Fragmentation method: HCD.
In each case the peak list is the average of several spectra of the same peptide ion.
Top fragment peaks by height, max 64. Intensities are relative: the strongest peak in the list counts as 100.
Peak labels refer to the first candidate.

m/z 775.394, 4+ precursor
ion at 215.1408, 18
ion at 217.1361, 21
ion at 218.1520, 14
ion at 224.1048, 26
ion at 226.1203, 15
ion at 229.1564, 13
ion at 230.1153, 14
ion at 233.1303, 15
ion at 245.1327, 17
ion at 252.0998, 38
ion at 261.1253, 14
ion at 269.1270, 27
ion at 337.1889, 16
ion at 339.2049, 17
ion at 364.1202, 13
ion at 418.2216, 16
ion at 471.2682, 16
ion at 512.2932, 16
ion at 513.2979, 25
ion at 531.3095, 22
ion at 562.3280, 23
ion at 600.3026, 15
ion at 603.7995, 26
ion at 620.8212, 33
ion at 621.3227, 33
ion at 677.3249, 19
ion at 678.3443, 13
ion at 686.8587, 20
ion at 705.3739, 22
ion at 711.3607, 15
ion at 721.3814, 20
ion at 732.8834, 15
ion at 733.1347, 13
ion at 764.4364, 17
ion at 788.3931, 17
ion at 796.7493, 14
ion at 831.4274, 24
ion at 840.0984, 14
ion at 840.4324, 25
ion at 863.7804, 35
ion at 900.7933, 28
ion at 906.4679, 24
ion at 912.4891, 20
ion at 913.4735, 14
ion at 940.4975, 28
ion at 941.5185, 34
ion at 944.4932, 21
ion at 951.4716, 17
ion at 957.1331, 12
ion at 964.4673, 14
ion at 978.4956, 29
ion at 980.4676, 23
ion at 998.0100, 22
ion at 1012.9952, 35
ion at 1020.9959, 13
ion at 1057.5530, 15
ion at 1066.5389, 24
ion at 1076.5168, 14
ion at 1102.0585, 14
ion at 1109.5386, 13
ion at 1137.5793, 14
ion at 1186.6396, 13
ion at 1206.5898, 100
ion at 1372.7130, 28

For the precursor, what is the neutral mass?
In daltons, 3097.547, from (m/z − 1.00728) × 4.

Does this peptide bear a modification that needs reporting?
No.

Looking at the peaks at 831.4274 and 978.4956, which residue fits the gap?
The two peaks differ by 147.0682; this matches phenylalanine (F), residue mass 147.0684.

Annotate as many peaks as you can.
| m/z | ion |
|---|---|
| 218.1520 | y2 |
| 562.3280 | y6 |
| 831.4274 | y9 |
| 978.4956 | y10 |
| 1109.5386 | y11 |
| 1206.5898 | y12 |
| 603.7995 | y12 2+ |
| 940.4975 | y19 2+ |
| 998.0100 | y20 2+ |
| 1066.5389 | y21 2+ |
| 711.3607 | y21 3+ |
| 1102.0585 | y22 2+ |
| 1137.5793 | y23 2+ |
| 840.0984 | y25 3+ |
| 863.7804 | y26 3+ |
| 906.4679 | y27 3+ |
| 269.1270 | b3 |
| 252.0998 | b3-NH3 |
| 339.2049 | int. PLQ |
| 840.4324 | y25 3+ isotope |

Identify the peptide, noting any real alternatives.
NGPLQAMLAAHDGPVLGLHPMFGPDSGSLAK
Estimated probability: 99%

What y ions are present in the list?
y2, y6, y9, y10, y11, y12, y19, y20, y21, y22, y23, y25, y26 and y27.